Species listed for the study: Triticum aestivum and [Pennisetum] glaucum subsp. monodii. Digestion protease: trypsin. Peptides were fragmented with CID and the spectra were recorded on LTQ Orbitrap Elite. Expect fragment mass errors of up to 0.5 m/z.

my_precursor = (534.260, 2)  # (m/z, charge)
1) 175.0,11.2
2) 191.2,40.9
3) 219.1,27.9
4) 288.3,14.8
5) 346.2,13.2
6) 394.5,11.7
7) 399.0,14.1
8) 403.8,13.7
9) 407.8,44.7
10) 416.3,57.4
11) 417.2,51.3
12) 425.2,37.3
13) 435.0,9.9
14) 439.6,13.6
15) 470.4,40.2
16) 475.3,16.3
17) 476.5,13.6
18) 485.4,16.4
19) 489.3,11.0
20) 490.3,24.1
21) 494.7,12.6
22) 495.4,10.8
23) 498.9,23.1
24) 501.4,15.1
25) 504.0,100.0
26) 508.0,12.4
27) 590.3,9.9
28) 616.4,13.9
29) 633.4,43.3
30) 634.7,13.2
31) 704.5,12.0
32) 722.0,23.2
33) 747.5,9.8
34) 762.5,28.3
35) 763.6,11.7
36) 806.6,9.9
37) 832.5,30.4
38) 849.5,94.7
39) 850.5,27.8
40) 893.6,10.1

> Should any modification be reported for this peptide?
Affirmative: carbamylation on K8.

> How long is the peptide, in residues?
Its length is 9 residues.

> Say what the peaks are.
[(175.0, "y1"), (191.2, "a2"), (219.1, "b2"), (288.3, "b3-H2O"), (346.2, "y2"), (425.2, "y7 2+"), (435.0, "b4"), (498.9, "y8 2+"), (501.4, "y4-NH3"), (616.4, "y5-NH3"), (633.4, "y5"), (762.5, "y6"), (763.6, "y6 13C"), (849.5, "y7"), (850.5, "y7 13C"), (893.6, "b8")]

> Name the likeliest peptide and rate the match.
{"AFSEDTAK(carb)R": "90%"}

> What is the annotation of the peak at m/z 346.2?
The signal at m/z 346.2 is annotated y2: the last 2 residues (KR), charge 1+.

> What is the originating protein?
glutamate synthase (ferredoxin) (FdGOGAT-B, A0A866W0J1, Triticum aestivum), residues 865 to 873 (shared; other genes: 7).

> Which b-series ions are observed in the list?
b2, b4 and b8.

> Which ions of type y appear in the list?
y1, y2, y5, y6, y7 and y8.